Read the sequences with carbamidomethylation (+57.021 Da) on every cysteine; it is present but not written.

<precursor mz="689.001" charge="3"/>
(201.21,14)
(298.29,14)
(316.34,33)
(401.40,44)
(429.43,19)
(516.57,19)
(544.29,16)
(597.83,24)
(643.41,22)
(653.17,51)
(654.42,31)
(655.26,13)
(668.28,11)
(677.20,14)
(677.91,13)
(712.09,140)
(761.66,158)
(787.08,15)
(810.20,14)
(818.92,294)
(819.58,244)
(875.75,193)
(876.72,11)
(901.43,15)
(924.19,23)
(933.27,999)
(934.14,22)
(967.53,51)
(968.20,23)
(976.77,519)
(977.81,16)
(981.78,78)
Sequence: ISDIDVDLYTEDHGVM(ox)VK
Match confidence: probable, 95%
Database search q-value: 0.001 | Measured neutral mass: 2063.981 Da
Explained peaks: y10^2+ (597.83), y12^2+ (712.09), y13^2+ (761.66), y14^2+ (818.92), y15^2+ (875.75), y16^2+ (933.27), y17^2+ (976.77), b2 (201.21), b3 (316.34), b5 (544.29), b6 (643.41), y16-H2O^2+ (924.19), y17-H2O^2+ (967.53)

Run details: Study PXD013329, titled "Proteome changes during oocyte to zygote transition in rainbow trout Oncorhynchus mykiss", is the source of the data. Organism of origin: Oncorhynchus mykiss. The sample: material: egg; extract: 1% SDS lysate, in-gel trypsin digest. The proteins were cleaved with trypsin. The mass spectrometer used was LTQ Orbitrap Elite, with CID as the fragmentation method. Fragments were measured at unit resolution, so match them within 0.5 m/z.